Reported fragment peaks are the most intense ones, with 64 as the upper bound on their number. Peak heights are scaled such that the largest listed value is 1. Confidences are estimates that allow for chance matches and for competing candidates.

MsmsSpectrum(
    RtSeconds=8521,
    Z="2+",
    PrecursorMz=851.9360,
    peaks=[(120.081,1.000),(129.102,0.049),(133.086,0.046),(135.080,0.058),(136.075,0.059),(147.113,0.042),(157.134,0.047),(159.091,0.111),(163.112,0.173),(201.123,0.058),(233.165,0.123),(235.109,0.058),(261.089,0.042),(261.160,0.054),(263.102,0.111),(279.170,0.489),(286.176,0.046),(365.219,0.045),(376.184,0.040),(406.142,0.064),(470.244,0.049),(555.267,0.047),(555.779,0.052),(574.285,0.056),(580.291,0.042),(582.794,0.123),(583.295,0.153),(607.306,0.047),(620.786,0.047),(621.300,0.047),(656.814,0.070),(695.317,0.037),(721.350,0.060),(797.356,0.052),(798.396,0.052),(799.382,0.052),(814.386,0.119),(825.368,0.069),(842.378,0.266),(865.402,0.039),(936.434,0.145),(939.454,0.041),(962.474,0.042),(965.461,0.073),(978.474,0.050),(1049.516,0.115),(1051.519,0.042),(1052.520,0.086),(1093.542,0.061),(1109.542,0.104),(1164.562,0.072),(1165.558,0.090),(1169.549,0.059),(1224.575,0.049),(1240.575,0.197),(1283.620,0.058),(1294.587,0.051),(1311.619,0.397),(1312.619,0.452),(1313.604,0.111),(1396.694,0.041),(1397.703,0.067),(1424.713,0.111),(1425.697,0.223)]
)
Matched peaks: y2 at 279.17 | b2 at 263.10 | b3 at 376.18 | b7 at 842.38 | b9 at 1052.52 | b10 at 1109.54 | b10²⁺ at 555.27 | b11 at 1240.58 | b11²⁺ at 620.79 | b12 at 1311.62 | b13 at 1424.71 | y2-H2O at 261.16 | b7-NH3 at 825.37 | b12-NH3 at 1294.59 | a2 at 235.11 | a7 at 814.39 | a12 at 1283.62 | a13 at 1396.69 | int LS at 201.12 | int PLGMA at 470.24 | imm(F) at 120.08 | b12 isotope at 1312.62 | a13 isotope at 1397.70
Interpretation: FDLSQNHPLGMAIFL
P(correct): 0.99
Mods: none; Formula: C79H119N19O21S; Calculated monoisotopic mass: 1701.8549 Da; Precursor mass error: +1.5 ppm; Backbone bonds with an ion: 8 of 14; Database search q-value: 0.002; Source protein: Fatty acid synthase (FASN, P49327); Peptide ends: one end was not made by the enzyme; Order taken from the database: F1-D2, S4-H7, P8-L9, F14-L15

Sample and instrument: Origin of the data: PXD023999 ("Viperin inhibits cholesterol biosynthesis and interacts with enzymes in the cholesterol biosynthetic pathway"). The sample comes from Homo sapiens. Sample conditions: strain: HEK293T; material: cells; genotype: 3x-FLAG-viperin overexpression; treatment: anti-FLAG pull-down; extract: anti-FLAG immunoprecipitation. The proteins had been digested by trypsin. Instrument: Orbitrap Fusion, HCD.